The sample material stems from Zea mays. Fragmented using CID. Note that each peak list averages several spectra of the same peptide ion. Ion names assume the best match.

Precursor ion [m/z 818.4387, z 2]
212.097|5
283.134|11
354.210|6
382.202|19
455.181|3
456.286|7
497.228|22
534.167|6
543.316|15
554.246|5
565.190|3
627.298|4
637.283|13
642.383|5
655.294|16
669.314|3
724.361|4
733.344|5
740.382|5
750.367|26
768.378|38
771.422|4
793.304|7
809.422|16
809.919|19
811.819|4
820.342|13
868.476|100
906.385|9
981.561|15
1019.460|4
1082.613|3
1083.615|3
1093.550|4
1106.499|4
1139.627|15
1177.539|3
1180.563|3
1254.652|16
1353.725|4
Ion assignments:
- 456.29: y4
- 543.32: y5 +S
- 642.38: y6 +V
- 771.42: y7 +E
- 868.48: y8 +P
- 981.56: y9 +I
- 1082.61: y10 +T
- 1139.63: y11 +G
- 1254.65: y12 +D
- 1353.73: y13 +V
- 212.10: b2 +PN
- 283.13: b3 +A
- 382.20: b4 +V
- 497.23: b5 +D
- 554.25: b6 +G
- 655.29: b7 +T
- 768.38: b8 +I
- 1093.55: b11 +PEV
- 1180.56: b12 +S
- 637.28: b7-H2O
- 750.37: b8-H2O
- 354.21: a4
- 627.30: a7
- 740.38: a8
- 809.42: parent-H2O 2+
- 809.92: parent-NH3 2+
- 1083.62: y10 isotope
Peptide call: PNAVDGTIPEVSPALR
P(correct): 0.99
Intensity explained: 85%
Order not fixed by the main ion series: P1-N2, P13-R16